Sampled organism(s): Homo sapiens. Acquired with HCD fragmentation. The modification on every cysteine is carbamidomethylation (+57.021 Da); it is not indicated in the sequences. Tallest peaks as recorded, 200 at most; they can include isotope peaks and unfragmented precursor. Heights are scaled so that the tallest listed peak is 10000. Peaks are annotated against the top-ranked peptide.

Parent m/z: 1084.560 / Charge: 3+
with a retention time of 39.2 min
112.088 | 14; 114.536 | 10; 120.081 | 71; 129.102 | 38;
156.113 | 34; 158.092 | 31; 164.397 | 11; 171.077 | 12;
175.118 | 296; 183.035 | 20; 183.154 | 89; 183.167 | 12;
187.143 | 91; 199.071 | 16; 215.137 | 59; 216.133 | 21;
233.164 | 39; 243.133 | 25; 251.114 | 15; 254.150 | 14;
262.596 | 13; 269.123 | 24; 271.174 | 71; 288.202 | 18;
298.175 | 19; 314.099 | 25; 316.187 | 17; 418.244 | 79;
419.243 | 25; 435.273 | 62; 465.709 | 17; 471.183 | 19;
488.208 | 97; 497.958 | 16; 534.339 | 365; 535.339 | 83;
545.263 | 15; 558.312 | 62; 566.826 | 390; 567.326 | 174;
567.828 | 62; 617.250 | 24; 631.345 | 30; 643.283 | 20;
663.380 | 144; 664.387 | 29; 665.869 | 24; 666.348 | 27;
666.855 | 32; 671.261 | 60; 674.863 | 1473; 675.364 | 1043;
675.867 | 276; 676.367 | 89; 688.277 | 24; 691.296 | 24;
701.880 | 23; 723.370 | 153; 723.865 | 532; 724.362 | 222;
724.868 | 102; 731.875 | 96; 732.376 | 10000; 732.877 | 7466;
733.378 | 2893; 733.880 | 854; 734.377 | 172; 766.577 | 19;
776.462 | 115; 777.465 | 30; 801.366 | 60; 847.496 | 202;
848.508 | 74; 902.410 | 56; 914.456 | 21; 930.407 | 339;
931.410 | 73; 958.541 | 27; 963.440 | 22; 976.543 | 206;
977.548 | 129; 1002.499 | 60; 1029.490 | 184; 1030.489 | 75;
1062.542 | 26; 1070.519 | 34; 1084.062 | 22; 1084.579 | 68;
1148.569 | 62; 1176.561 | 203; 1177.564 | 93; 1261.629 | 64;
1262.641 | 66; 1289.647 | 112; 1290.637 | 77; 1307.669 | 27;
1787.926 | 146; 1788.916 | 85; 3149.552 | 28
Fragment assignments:
ion	m/z
Imm-R-NH3	112.09
Imm-F	120.08
y(1)-NH3	158.09
y(1)	175.12
a(2)	215.14
b(2)	243.13
y(2)-NH3	271.17
y(2)	288.20
y(3)-NH3	418.24
y(3)	435.27
RDSE internal	488.21
y(4)	534.34
y(4) M+1	535.34
y(9)-NH3²⁺	558.31
y(9)²⁺	566.83
y(9)²⁺ M+1	567.33
y(9)²⁺ M+2	567.83
y(10)²⁺	631.35
y(5)	663.38
y(5) M+1	664.39
y(11)-NH3²⁺	666.35
y(11)-NH3²⁺ M+1	666.86
y(11)²⁺	674.86
y(11)²⁺ M+1	675.36
y(11)²⁺ M+2	675.87
y(11)²⁺ M+3	676.37
y(12)-H2O²⁺	723.37
y(12)-NH3²⁺	723.87
y(12)-NH3²⁺ M+1	724.36
y(12)-NH3²⁺ M+2	724.87
y(12)²⁺	732.38
y(12)²⁺ M+1	732.88
y(12)²⁺ M+2	733.38
y(12)²⁺ M+3	733.88
y(6)	776.46
y(6) M+1	777.47
y(7)	847.50
y(8)-H2O	958.54
y(8)	976.54
y(8) M+1	977.55
ID: Q[Deamidated]LPTETLQELLDLHRDSEREAIEVFIR
Match confidence: 40%
Next best: QLPTETLQ[Deamidated]ELLDLHRDSEREAIEVFIR, 30%; QLPTETLQELLDLHRDSEREAIEVFIR as its M+1 isotope, 20%
Protein match: Guanylate-binding protein 1 (GBP1, P32455)
Residues: 344-370
Precursor neutral mass: 3250.658 Da